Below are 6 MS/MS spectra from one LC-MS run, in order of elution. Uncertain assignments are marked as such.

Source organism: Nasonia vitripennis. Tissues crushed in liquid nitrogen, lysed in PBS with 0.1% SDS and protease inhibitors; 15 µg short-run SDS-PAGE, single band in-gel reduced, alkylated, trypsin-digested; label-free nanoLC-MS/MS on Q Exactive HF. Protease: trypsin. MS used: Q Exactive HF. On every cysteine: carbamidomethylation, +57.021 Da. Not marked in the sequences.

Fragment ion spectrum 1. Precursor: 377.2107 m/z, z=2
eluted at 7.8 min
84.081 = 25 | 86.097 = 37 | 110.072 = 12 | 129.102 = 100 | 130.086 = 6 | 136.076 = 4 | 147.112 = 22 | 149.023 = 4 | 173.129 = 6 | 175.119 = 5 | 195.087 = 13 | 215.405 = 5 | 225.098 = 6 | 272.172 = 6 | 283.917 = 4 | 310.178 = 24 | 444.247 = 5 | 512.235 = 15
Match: no peptide assigned

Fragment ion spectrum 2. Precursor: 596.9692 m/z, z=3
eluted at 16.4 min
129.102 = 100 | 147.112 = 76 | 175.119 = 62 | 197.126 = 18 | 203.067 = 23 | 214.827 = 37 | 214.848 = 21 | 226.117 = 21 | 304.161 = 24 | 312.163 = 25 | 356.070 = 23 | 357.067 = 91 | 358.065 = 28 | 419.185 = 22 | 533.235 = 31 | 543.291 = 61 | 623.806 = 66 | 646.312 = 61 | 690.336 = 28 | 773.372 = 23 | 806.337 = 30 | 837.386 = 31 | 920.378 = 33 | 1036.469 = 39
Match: VSNKNPLAQM(ox)EEEKR
Chance of being right: 90%
Fragment annotation: 175.12: y1, 312.16: b6-NH3++, 419.19: y6++, 543.29: b5, 623.81: y10++, 690.34: y5, 773.37: y6-CH4SO, 837.39: y6, 1036.47: y8

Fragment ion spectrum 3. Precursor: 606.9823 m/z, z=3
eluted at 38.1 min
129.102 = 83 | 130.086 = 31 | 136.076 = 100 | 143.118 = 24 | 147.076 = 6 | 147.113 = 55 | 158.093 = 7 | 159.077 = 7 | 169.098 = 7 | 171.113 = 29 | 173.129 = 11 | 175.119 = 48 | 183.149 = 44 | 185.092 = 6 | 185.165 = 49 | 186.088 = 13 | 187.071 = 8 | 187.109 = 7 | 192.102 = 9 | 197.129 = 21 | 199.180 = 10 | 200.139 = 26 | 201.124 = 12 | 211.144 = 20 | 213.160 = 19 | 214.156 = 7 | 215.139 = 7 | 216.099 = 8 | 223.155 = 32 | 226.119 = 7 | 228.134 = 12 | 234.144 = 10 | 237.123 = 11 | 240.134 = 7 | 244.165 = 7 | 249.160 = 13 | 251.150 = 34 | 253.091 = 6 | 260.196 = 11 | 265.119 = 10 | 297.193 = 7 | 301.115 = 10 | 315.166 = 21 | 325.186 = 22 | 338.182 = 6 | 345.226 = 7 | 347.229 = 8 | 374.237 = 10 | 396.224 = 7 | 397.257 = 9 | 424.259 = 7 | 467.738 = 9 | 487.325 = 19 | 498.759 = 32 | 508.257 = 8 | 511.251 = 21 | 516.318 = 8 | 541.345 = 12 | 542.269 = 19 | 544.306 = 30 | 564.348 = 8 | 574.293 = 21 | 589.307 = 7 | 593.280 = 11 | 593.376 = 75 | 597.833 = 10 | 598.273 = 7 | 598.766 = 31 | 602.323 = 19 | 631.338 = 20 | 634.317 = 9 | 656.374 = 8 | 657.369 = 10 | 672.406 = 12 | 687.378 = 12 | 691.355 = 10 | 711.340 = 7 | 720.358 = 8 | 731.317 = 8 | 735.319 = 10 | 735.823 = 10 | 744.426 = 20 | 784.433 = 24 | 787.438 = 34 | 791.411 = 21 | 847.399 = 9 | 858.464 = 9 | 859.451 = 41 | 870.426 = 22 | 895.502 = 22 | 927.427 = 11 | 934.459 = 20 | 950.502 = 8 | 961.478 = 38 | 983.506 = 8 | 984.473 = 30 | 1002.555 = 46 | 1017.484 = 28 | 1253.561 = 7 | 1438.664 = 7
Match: VAPINADSTNNEPVHLK
Chance of being right: 90%
Fragment annotation: 129.10: y1-H2O, 130.09: y1-NH3, 143.12: a2, 147.11: y1, 171.11: b2, 260.20: y2, 297.19: y5++, 397.26: y3, 593.38: y5, 711.34: y13-NH3++, 950.50: y8

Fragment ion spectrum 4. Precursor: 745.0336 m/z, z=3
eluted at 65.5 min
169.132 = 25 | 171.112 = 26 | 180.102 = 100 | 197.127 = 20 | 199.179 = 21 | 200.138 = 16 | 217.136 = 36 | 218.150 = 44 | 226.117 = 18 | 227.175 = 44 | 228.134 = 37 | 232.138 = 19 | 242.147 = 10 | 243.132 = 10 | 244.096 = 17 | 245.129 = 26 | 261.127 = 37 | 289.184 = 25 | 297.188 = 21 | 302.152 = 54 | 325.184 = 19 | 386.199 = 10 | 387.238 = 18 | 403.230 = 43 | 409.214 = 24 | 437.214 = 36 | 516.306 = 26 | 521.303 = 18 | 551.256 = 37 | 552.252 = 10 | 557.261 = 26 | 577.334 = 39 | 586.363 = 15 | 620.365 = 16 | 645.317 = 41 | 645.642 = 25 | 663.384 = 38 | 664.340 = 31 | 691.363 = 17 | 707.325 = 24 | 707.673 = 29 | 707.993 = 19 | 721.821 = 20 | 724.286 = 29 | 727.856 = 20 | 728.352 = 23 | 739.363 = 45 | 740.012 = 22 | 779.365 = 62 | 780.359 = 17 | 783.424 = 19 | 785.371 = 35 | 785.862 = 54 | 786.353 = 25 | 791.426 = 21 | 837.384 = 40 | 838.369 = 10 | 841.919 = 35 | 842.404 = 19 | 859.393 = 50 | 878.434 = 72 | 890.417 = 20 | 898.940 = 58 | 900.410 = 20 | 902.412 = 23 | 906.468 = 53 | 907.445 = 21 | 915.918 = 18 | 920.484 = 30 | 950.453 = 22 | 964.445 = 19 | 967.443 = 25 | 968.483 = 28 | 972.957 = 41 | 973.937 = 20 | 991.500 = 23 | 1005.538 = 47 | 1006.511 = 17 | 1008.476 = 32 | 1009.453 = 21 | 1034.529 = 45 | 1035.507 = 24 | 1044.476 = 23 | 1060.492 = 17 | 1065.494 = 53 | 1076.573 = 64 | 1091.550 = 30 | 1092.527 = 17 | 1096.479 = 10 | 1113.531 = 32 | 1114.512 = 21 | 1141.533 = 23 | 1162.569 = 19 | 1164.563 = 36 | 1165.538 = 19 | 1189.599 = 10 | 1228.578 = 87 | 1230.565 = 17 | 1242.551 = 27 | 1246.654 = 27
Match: unidentified

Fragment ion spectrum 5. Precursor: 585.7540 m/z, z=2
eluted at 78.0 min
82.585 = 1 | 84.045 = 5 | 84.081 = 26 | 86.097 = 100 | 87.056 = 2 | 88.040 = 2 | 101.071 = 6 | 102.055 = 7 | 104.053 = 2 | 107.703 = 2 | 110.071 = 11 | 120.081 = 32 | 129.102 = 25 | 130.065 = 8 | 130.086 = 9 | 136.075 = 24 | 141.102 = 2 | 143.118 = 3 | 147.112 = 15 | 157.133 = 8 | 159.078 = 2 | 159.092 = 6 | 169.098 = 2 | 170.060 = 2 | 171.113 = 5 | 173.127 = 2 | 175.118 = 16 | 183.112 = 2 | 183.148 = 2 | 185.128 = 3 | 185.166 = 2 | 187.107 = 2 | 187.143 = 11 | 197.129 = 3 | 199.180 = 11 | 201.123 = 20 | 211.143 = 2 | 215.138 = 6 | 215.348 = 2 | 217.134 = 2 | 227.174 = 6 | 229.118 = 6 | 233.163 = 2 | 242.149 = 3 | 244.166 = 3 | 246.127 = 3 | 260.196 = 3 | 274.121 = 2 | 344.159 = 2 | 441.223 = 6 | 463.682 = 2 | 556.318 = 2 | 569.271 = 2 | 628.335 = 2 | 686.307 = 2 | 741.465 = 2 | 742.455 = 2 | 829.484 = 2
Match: unknown

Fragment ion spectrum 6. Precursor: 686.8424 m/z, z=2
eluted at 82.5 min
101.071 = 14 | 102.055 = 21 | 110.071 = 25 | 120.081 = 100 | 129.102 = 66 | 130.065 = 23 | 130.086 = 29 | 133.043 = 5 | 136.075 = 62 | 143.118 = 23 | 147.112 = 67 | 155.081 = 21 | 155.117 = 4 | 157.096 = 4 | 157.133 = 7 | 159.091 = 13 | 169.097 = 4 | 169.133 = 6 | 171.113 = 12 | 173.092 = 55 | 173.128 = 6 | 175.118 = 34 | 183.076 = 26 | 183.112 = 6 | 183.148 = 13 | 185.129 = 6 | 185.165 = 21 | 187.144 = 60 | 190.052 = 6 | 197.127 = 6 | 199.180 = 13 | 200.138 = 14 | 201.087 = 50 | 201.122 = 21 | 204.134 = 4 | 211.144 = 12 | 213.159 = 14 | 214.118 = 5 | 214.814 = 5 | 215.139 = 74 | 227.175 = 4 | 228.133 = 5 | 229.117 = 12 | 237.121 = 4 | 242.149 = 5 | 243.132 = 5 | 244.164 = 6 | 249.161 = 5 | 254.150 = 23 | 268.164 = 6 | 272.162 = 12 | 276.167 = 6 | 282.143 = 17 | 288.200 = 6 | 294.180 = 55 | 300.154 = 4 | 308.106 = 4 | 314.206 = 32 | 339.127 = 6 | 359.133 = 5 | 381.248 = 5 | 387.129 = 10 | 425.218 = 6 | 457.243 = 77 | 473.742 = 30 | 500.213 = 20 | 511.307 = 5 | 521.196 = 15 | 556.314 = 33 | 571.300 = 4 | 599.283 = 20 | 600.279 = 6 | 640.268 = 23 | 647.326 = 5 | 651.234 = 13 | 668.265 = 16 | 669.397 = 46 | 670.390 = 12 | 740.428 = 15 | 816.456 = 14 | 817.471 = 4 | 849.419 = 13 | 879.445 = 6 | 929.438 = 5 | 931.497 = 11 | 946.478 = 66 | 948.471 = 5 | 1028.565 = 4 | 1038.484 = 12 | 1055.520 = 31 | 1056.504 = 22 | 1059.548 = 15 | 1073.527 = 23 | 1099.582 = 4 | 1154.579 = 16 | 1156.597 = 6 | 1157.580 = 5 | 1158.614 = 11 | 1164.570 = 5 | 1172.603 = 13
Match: no reliable match